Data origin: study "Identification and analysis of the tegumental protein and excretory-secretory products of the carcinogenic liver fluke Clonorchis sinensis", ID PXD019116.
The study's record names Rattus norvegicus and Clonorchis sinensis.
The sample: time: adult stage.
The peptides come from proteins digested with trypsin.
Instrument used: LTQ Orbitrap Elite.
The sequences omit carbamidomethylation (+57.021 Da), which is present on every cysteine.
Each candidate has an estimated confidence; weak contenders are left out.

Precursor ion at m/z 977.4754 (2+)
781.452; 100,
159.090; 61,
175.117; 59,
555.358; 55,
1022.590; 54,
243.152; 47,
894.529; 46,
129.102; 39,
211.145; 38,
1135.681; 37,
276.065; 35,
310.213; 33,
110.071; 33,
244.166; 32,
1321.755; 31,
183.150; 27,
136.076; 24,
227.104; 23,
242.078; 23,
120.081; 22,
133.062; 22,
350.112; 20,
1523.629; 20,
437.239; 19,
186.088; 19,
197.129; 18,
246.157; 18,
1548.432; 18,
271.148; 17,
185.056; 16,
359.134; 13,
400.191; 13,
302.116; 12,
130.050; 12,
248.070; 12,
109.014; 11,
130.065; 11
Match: DCGQGDWIQLPEPLVAR - very high
Chemical formula: C85H132N24O27S | Error: -2.7 ppm | Bonds covered: 9 of 16 | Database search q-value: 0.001 | Neutral mass: 1952.936 Da | Residues the ladder does not order: D1-C2, G3-D6, P11-E12, P13-V15
Peak assignments: y7 781.452, immonium W 159.090, y1 175.117, y5 555.358, y9 1022.590, y8 894.529, internal LP 211.145, y10 1135.681, b2 276.065, internal PLV 310.213, y11 1321.755, internal LP-CO 183.150, internal PE 227.104, internal LPEP 437.239, internal GQ 186.088, y2 246.157, internal GDW 359.134, a2 248.070